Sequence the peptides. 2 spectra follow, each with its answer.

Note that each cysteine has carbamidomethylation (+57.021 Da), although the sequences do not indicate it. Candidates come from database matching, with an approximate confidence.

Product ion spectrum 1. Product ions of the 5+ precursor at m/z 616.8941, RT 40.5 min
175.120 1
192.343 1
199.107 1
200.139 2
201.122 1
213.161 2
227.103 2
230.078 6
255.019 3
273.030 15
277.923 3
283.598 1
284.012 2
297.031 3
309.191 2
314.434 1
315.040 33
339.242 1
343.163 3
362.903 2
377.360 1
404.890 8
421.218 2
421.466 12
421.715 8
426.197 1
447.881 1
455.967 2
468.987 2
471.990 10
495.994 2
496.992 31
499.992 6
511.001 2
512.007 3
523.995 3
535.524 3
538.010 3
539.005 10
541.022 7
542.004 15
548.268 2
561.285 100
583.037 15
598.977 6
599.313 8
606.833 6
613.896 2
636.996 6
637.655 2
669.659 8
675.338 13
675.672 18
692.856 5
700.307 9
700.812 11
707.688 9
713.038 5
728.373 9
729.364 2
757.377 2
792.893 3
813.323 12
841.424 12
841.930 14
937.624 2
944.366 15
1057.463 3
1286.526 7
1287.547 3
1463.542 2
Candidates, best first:
* (-17.03)-QKADEEEMLDNLPEAGDSRVHNSTQKR [0.90]
Explained peaks: 175.120 -> y1, 606.833 -> y10(2+), 404.890 -> y10(3+), 692.856 -> y12(2+), 728.373 -> y13(2+), 792.893 -> y14(2+), 841.424 -> y15(2+), 561.285 -> y15(3+), 598.977 -> y16(3+), 636.996 -> y17(3+), 675.338 -> y18(3+), 713.038 -> y19(3+), 426.197 -> b4, 813.323 -> b7, 944.366 -> b8, 1057.463 -> b9, 1286.526 -> b11, 700.307 -> b12(2+), 199.107 -> int(PE-CO), 200.139 -> int(KA), 227.103 -> int(PE), 230.078 -> int(DN), 343.163 -> int(LDN), 599.313 -> y16(3+) isotope, 675.672 -> y18(3+) isotope, 700.812 -> b12(2+) isotope, 841.930 -> y15(2+) isotope

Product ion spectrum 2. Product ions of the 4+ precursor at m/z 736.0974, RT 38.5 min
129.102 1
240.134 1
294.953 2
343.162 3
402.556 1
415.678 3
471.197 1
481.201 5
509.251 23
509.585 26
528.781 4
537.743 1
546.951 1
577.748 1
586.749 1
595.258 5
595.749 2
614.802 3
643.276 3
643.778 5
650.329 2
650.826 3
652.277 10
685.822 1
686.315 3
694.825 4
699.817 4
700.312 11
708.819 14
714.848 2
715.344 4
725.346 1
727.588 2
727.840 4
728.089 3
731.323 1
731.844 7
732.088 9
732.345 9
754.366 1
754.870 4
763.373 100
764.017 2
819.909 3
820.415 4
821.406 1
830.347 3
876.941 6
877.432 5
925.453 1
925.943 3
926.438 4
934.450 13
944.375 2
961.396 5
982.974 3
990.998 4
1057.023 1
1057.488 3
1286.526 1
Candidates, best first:
* QKADEEEMLDNLPEAGDSRVHNSTQK [0.90]
Explained peaks: 528.781 -> y9(2+), 614.802 -> y11(2+), 650.329 -> y12(2+), 714.848 -> y13(2+), 763.373 -> y14(2+), 509.251 -> y14(3+), 819.909 -> y15(2+), 546.951 -> y15(3+), 876.941 -> y16(2+), 934.450 -> y17(2+), 990.998 -> y18(2+), 830.347 -> b7, 415.678 -> b7(2+), 961.396 -> b8, 481.201 -> b8(2+), 537.743 -> b9(2+), 595.258 -> b10(2+), 652.277 -> b11(2+), 708.819 -> b12(2+), 129.102 -> y1-H2O, 754.366 -> y14-H2O(2+), 754.870 -> y14-NH3(2+), 925.453 -> y17-H2O(2+), 925.943 -> y17-NH3(2+), 240.134 -> b2-NH3, 944.375 -> b8-NH3, 586.749 -> b10-NH3(2+), 1286.526 -> b11-NH3, 643.276 -> b11-H2O(2+), 699.817 -> b12-H2O(2+), 700.312 -> b12-NH3(2+), 731.844 -> p-NH3(4+), 343.162 -> int(LDN), 509.585 -> y14(3+) isotope, 732.088 -> p-NH3(4+) isotope, 732.345 -> p-NH3(4+) 2nd isotope, 820.415 -> y15(2+) isotope, 926.438 -> y17-NH3(2+) isotope

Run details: The origin of the sample is Homo sapiens. Proteolysis: trypsin. Fragmentation: HCD.